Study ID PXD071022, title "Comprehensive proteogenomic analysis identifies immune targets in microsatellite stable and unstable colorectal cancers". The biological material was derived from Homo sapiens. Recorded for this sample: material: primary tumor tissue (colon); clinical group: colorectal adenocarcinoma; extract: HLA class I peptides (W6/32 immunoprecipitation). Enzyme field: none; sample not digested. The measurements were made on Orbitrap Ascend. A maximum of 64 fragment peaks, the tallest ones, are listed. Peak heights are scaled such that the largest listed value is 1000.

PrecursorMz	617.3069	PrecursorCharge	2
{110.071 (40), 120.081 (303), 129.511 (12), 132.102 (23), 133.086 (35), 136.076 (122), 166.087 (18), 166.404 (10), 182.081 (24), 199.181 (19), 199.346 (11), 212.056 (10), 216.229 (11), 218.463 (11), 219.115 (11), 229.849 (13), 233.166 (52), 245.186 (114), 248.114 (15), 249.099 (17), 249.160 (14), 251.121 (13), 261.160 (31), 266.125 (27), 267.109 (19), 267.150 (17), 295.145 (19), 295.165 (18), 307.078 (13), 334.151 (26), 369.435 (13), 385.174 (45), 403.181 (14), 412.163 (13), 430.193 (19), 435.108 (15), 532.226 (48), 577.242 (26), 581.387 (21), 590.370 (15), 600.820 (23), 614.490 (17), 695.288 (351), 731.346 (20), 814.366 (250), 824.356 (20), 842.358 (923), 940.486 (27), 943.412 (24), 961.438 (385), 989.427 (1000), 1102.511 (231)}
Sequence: HQHEYFFLI (99%)
Precursor mass error: +1.1 ppm
Intensity explained: 89%
Cleavages seen: 7 of 8
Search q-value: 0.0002
From protein: Acyl-CoA 6-desaturase (FADS2, O95864)
Precursor neutral mass: 1232.599 Da
What each peak is:
{110.071 (40) (imm(H)), 120.081 (303) (imm(F)), 129.511 (12) (none), 132.102 (23) (y1), 133.086 (35) (none), 136.076 (122) (imm(Y)), 166.087 (18) (none), 166.404 (10) (none), 182.081 (24) (none), 199.181 (19) (none), 199.346 (11) (none), 212.056 (10) (none), 216.229 (11) (none), 218.463 (11) (none), 219.115 (11) (none), 229.849 (13) (none), 233.166 (52) (int FL-CO), 245.186 (114) (y2), 248.114 (15) (b2-H2O), 249.099 (17) (b2-NH3), 249.160 (14) (none), 251.121 (13) (none), 261.160 (31) (int FL), 266.125 (27) (b2), 267.109 (19) (int HE), 267.150 (17) (int FF-CO), 295.145 (19) (int FF), 295.165 (18) (none), 307.078 (13) (none), 334.151 (26) (none), 369.435 (13) (none), 385.174 (45) (b3-H2O), 403.181 (14) (b3), 412.163 (13) (none), 430.193 (19) (none), 435.108 (15) (none), 532.226 (48) (b4), 577.242 (26) (int HEYF), 581.387 (21) (none), 590.370 (15) (none), 600.820 (23) (none), 614.490 (17) (none), 695.288 (351) (b5), 731.346 (20) (none), 814.366 (250) (a6), 824.356 (20) (none), 842.358 (923) (b6), 940.486 (27) (none), 943.412 (24) (none), 961.438 (385) (a7), 989.427 (1000) (b7), 1102.511 (231) (b8)}